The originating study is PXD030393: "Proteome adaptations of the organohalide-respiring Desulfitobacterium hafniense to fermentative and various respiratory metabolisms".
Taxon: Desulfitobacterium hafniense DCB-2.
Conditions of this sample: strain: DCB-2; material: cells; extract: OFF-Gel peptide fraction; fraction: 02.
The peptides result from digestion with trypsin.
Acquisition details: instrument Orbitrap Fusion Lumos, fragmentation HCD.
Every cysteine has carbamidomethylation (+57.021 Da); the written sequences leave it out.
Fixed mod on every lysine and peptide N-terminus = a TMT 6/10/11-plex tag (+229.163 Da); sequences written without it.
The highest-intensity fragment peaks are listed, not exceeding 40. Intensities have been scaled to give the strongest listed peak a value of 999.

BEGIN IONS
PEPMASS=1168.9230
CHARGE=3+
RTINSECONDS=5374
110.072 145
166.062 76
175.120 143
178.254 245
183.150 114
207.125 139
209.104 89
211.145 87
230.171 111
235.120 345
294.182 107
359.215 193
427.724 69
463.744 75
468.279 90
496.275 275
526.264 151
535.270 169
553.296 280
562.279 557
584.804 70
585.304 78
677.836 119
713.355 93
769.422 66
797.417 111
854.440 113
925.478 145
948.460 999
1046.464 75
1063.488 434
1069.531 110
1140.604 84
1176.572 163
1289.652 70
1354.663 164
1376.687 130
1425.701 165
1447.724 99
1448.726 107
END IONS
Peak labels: 175.120: y1; 562.279: y5; 948.460: y9; 1063.488: y10; 1176.572: y11; 1289.652: y12; 1376.687: y13; 1447.724: y14; 359.215: b1; 496.275: b2; 553.296: b3; 797.417: b5; 854.440: b6; 427.724: b6²⁺; 925.478: b7; 1069.531: b9; 535.270: b9²⁺; 584.804: b10²⁺; 1354.663: b12; 677.836: b12²⁺; 1425.701: b13; 713.355: b13²⁺; 1046.464: y10-NH3; 526.264: b9-H2O²⁺; 468.279: a2; 769.422: a5; 183.150: int PL-CO; 207.125: int PH-CO; 209.104: int HA; 211.145: int PL; 235.120: int PH; 110.072: imm. H; 230.171: tag ion; 585.304: b10²⁺ M+1; 1448.726: y14 M+1
Shortlist:
* EHGPFGASGVGEAPLTSPHASIIN(deam)GITDACGVR, probability 0.98
Formula: C148[13C]4H239N42[15N]O50S
Calculated monoisotopic mass: 3503.7306 Da
Mass error: +4.7 ppm
Bonds covered: 18 of 32
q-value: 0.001
From protein: Aldehyde oxidase and xanthine dehydrogenase molybdopterin binding (Dhaf_3146, B8G1B6)
Position in protein: 859-891
Species: Desulfitobacterium hafniense
Neutral mass: 3503.747 Da
Order taken from the database: P4-F5, S8-G9, G11-E12, P14-H19, G25-D28, A29-V32